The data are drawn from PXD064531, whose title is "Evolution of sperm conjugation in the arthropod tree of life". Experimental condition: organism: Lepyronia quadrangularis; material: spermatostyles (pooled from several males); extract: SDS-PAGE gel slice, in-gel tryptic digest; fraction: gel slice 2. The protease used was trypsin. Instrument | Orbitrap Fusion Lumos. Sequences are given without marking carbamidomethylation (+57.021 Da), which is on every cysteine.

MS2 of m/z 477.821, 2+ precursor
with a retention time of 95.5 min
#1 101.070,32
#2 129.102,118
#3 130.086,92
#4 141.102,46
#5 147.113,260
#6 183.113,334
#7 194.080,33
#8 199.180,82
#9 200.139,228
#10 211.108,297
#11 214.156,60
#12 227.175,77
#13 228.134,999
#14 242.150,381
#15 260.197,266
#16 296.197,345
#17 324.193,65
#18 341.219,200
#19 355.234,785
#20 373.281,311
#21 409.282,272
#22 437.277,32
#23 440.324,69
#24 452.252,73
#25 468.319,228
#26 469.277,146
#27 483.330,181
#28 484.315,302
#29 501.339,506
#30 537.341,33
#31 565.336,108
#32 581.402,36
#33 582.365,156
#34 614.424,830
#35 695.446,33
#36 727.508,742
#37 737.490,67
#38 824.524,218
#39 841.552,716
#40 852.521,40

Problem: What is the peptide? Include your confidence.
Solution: LNILQLIK (0.99)

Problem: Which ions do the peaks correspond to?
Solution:
y(1)	147.11
y(2)	260.20
y(3)	373.28
y(4)	501.34
y(5)	614.42
y(6)	727.51
y(7)	841.55
b(2)	228.13
b(3)	341.22
b(5)	582.37
b(6)	695.45
y(1)-18	129.10
y(1)-17	130.09
y(4)-18	483.33
y(4)-17	484.32
y(7)-17	824.52
b(2)-17	211.11
b(3)-17	324.19
b(4)-17	437.28
b(5)-17	565.34
a(2)	200.14
internal IL-28	199.18
internal LQ-28	214.16
internal IL	227.18
internal LQ	242.15
internal ILQ	355.23
internal ILQL	468.32
internal NILQ	469.28
imm. Q	101.07

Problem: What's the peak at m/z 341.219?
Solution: The ion observed at m/z 341.219 is b(3). It represents the first 3 residues (LNI), charge 1+.

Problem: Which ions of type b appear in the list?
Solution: b2, b3, b5 and b6.

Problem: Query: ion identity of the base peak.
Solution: The annotation at m/z 228.134 is b(2), which stands for the first 2 residues (LN), charge 1+.

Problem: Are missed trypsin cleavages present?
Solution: No site was missed.